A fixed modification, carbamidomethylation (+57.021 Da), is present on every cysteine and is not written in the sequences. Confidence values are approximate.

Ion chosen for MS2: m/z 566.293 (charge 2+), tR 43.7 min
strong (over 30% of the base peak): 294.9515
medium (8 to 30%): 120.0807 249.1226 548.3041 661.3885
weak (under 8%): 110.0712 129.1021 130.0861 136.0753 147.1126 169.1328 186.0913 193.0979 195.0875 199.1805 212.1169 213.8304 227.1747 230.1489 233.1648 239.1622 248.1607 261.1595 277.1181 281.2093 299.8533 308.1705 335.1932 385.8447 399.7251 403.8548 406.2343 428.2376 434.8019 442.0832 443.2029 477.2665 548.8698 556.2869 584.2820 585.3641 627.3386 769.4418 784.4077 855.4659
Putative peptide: FEGHLAAASTK [high]
Elemental formula: C50H78N14O16
Calculated mass: 1130.5720 Da
Bonds covered: 8 of 10
Protein: Integrator complex subunit 1 (INTS1, Q8N201)
Position in protein: 809-819
Protein's organism: Homo sapiens
Order not fixed by the main ion series: F1-E2
Annotated peaks: y6 (548.3041); immonium F (120.0807); y7 (661.3885); a2 (249.1226); y1 (147.1126); y1-H2O (129.1021); y9 (855.4659); y1-NH3 (130.0861); y9++ (428.2376); y3 (335.1932); y5 (477.2665); b2 (277.1181); b5 (584.2820); y2 (248.1607); GHL internal (308.1705); immonium H (110.0712); a5 (556.2869); y8++ (399.7251); y2-H2O (230.1489)

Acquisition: Sample organism: Homo sapiens. Acquired with HCD fragmentation.